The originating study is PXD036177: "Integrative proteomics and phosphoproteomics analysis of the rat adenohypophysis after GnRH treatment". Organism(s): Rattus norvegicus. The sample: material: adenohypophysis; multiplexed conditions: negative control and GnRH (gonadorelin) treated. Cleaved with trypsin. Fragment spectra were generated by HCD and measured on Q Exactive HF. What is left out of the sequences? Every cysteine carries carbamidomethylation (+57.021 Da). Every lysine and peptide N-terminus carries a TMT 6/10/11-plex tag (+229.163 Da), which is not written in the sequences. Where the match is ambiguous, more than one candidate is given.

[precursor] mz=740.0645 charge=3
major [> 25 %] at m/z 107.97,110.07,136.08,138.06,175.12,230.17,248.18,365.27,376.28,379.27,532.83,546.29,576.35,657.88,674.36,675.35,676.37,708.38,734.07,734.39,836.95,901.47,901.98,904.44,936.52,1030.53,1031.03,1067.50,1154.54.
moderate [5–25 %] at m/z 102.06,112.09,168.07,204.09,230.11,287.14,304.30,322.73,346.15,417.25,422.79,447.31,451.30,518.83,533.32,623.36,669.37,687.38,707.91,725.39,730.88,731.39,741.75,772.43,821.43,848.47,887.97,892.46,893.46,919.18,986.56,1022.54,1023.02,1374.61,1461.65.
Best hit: KGISGYSYTQEELER (confidence 99%)
Chemical formula: C92[13C]8H158N22[15N]2O32 | Precursor mass error: +1.5 ppm | Intensity explained: 44% | Backbone bonds with an ion: 11 of 14 | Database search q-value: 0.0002 | From protein: Intraflagellar transport protein 81 homolog (Ift81, P83829) | Neutral mass: 2217.172 Da
Identified fragments: 102.06 immonium E | 112.09 immonium R-NH3 | 136.08 immonium Y | 175.12 y1 | 230.17 tag ion | 287.14 y2-NH3 | 322.73 b2++ | 379.27 b3++ | 417.25 y3 | 422.79 b4++ | 451.30 b5++ | 532.83 b6++ | 546.29 y4 | 576.35 b7++ | 657.88 b8++ | 734.07 p-H2O+++ | 734.39 p-NH3+++ | 772.43 b10++ | 836.95 b11++ | 892.46 b12-H2O++ | 901.47 b12++ | 904.44 y7 | 1022.54 b14++ | 1067.50 y8 | 1154.54 y9 | 1374.61 y11 | 1461.65 y12